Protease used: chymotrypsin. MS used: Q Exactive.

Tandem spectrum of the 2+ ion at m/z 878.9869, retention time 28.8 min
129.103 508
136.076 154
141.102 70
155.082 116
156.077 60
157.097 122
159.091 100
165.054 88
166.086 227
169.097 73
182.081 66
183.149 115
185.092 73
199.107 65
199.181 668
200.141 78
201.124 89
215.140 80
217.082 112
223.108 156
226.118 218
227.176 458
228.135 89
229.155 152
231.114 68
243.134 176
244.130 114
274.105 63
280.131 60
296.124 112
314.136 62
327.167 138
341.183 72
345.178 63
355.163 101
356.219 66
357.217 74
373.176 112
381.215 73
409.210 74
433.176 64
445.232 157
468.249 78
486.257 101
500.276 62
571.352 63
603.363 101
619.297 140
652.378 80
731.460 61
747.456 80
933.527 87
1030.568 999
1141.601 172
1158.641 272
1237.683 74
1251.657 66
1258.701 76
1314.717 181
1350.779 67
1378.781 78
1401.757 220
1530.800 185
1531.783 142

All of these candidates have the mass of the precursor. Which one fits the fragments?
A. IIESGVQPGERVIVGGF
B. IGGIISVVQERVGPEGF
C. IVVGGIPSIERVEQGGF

A

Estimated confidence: confident
Fragment assignments: internal-GV-CO at 129.103 | internal-PG at 155.082 | internal-GV at 157.097 | y1 at 166.086 | a2 at 199.181 | internal-VQ-CO at 200.141 | internal-IE-CO at 215.140 | internal-ES at 217.082 | y2 at 223.108 | internal-QP at 226.118 | b2 at 227.176 | internal-VQ at 228.135 | internal-IE at 243.134 | internal-SGV at 244.130 | internal-ESG at 274.105 | y3 at 280.131 | b3 at 356.219 | internal-ESGV at 373.176 | b5 at 500.276 | internal-PGERVI at 652.378 | y7 at 747.456 | y9 at 933.527 | y10 at 1030.568 | y11-NH3 at 1141.601 | y11 at 1158.641 | y13 at 1314.717 | a13 at 1350.779 | b13 at 1378.781 | y14 at 1401.757 | y15 at 1530.800